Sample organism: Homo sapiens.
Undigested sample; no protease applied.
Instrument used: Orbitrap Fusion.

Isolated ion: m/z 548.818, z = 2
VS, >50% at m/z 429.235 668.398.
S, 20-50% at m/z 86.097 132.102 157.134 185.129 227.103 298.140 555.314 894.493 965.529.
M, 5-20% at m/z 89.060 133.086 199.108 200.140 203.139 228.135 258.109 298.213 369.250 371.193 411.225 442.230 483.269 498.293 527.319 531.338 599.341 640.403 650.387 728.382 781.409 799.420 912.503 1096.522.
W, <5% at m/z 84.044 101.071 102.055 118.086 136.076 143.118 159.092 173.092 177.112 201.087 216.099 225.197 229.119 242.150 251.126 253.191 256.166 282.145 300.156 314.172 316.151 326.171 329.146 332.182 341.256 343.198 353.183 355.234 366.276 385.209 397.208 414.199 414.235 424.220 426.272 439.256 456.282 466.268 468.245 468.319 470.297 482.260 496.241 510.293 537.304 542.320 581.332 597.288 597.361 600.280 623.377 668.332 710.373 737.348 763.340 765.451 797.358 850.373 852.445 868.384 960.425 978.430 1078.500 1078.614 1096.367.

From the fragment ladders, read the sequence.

Since the precursor at m/z 548.818 has charge 2+, its neutral mass is 1095.621 Da.

Start at 19.018 (water plus a proton) and follow the y series from the C-terminus:
y1 132.102: +113.084 = L/I
y2 203.139: +71.037 = A
y3 332.182: +129.043 = E
y4 429.235: +97.053 = P
y5 542.320: +113.085 = L/I
y6 599.341: +57.021 = G
y7 728.382: +129.041 = E
y8 799.420: +71.038 = A
y9 912.503: +113.083 = L/I
MH+ - last y ion: 184.13 = possibly A + L/I (order not shown)

b ions, from the N-terminus, starting at a proton (1.007):
b2 185.129: +184.122 = possibly A + L/I (order not shown)
b3 298.213: +113.084 = L/I
b4 369.250: +71.037 = A
b5 498.293: +129.043 = E
b6 555.314: +57.021 = G
b7 668.398: +113.084 = L/I
b8 765.451: +97.053 = P
b9 894.493: +129.042 = E
b10 965.529: +71.036 = A
Going from the last b ion to the whole peptide (MH+ minus water): 113.09 = L/I

Reading, N- to C-terminus: <184.122>LAEGLPEAL (unresolved stretches are given as masses). Mass does not tell L from I, so L stands for either.

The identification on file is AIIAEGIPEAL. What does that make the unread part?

184.122 Da is AI, whose residues add up to 184.121.
Peptide mass: 1095.618 Da (calculated).

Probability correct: 0.99
What each peak is:
84.044  imm(E-H2O)
86.097  imm(L/I)
102.055  imm(E)
132.102  y1
157.134  a2
173.092  int. AE-CO
185.129  b2
199.108  int. PE-CO
201.087  int. AE
203.139  y2
227.103  int. PE
258.109  int. AEG
282.145  int. EGI-H2O
298.140  int. PEA
298.213  b3
300.156  int. EGI
314.172  y3-H2O
332.182  y3
341.256  a4
369.250  b4
371.193  int. IAEG
397.208  int. EGIP
411.225  y4-H2O
429.235  y4
470.297  a5
498.293  b5
527.319  a6
537.304  b6-H2O
542.320  y5
555.314  b6
581.332  y6-H2O
599.341  y6
640.403  a7
650.387  b7-H2O
668.398  b7
710.373  y7-H2O
728.382  y7
765.451  b8
781.409  y8-H2O
799.420  y8
894.493  b9
912.503  y9
965.529  b10